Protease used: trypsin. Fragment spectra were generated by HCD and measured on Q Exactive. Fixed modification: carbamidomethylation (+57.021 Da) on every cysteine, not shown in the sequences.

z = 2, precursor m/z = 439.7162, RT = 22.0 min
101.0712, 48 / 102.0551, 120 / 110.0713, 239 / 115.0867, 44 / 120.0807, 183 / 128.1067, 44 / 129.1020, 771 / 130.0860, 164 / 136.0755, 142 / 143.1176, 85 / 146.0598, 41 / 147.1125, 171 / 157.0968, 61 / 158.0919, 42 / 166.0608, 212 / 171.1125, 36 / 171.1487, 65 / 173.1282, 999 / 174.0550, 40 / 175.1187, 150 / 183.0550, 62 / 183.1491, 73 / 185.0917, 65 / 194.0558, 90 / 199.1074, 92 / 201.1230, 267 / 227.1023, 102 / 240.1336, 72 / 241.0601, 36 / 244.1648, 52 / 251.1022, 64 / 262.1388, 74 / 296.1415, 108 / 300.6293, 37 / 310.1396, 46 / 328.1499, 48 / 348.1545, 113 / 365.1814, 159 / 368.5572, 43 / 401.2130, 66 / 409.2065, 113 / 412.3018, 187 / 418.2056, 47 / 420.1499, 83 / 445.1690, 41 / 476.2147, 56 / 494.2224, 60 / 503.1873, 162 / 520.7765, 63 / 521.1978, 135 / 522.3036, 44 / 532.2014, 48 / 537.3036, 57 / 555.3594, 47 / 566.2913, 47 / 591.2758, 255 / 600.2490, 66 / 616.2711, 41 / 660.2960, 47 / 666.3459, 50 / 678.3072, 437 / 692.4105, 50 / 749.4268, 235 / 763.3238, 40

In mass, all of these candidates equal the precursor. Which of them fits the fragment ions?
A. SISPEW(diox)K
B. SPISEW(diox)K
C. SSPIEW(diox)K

Which one? A, SISPEW(diox)K. Per candidate, the matched b and y ions number 7 for A, 4 for B and 3 for C.

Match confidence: strong
What each peak is: 147.1125 (y1), 365.1814 (y2), 494.2224 (y3), 591.2758 (y4), 296.1415 (y4(2+)), 678.3072 (y5), 201.1230 (b2), 129.1020 (y1-H2O), 130.0860 (y1-NH3), 348.1545 (y2-NH3), 476.2147 (y3-H2O), 660.2960 (y5-H2O), 173.1282 (a2), 445.1690 (int. PEW(diox)), 532.2014 (int. SPEW(diox)), 102.0551 (Imm-E)